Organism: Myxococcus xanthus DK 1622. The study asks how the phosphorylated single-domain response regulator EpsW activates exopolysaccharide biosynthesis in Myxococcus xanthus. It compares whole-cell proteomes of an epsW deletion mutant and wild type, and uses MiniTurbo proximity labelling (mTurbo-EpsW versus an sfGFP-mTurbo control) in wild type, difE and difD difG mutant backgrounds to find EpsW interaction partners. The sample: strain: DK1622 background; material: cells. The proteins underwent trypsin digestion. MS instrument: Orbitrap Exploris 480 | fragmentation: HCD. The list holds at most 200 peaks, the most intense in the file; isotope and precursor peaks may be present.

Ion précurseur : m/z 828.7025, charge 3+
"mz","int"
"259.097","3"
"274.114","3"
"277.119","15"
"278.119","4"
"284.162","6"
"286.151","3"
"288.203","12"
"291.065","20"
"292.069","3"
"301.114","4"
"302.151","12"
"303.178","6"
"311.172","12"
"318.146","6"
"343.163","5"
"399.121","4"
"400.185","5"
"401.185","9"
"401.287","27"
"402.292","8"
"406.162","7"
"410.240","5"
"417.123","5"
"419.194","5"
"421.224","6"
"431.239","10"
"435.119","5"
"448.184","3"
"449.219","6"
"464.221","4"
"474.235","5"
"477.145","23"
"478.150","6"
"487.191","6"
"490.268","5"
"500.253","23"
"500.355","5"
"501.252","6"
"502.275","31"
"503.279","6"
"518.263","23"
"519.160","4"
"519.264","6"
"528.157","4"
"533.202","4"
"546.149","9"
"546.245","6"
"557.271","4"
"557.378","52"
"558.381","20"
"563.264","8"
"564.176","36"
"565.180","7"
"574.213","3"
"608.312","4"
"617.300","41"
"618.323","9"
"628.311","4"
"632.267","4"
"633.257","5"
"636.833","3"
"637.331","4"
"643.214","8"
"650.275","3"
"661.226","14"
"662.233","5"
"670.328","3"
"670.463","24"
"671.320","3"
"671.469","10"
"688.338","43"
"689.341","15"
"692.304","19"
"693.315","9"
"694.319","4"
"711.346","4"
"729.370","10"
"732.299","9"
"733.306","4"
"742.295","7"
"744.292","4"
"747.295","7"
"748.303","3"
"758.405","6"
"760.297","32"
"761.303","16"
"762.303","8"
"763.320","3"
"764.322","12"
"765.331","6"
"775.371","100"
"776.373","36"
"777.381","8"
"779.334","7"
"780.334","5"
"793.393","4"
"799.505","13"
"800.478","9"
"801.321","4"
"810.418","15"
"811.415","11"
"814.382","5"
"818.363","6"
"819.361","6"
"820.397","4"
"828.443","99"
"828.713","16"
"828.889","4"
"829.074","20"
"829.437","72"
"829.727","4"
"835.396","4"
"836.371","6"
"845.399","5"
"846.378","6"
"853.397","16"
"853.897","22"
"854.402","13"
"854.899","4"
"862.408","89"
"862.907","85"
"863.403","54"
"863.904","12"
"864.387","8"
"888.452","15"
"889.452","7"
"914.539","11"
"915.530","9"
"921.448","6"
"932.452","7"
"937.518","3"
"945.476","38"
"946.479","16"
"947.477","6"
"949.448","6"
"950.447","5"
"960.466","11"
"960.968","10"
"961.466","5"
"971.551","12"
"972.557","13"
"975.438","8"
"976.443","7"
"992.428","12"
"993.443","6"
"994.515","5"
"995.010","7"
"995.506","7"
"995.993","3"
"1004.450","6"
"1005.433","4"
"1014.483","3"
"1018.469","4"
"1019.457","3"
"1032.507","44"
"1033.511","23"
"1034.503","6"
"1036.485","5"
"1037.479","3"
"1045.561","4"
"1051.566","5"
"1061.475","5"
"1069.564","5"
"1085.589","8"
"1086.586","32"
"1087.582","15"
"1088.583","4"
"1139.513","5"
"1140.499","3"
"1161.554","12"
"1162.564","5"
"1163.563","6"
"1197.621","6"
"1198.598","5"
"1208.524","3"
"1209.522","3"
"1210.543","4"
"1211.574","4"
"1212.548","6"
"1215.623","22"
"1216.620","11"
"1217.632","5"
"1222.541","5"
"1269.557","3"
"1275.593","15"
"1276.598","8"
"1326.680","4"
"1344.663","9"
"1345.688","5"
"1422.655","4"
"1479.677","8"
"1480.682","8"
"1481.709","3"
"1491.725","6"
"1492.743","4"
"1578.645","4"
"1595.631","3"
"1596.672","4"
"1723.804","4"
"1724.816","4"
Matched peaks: 303.178: y2+ +QR; 431.239: y3+ +Q; 502.275: y4+ +A; 617.300: y5+ +D; 688.338: y6+ +A; 775.371: y7+ +S; 888.452: y8+ +L; 945.476: y9+ +G; 1032.507: y10+ +S; 1161.554: y11+ +E; 1275.593: y12+ +N; 1422.655: y13+ +F; 1479.677: y14+ +G; 1723.804: y16+ +PF; 862.408: y16++; 960.466: y18++ +PV; 286.151: y2-NH3+; 670.328: y6-H2O+; 853.397: y16-H2O++; 853.897: y16-NH3++; 1578.645: b14-H2O+; 284.162: internal SPV; 302.151: internal PFG; 448.184: internal GFNE; 449.219: internal PFGF; 563.264: internal PFGFN; 692.304: internal PFGFNE; 503.279: y4+ 13C; 689.341: y6+ 13C; 776.373: y7+ 13C; 777.381: y7+ 13C2; 854.402: y16-NH3++ 13C; 854.899: y16-NH3++ 13C2; 862.907: y16++ 13C; 863.403: y16++ 13C2; 863.904: y16++ 13C3; 889.452: y8+ 13C; 946.479: y9+ 13C; 947.477: y9+ 13C2; 960.968: y18++ 13C; 961.466: y18++ 13C2; 1033.511: y10+ 13C; 1162.564: y11+ 13C; 1163.563: y11+ 13C2; 1276.598: y12+ 13C; 1480.682: y14+ 13C; 1724.816: y16+ 13C
Best candidate: C(+57.02)DW(+15.99)SPVPFGFNESGLSADAQQR
Chance of being right: 70%
Could also be: none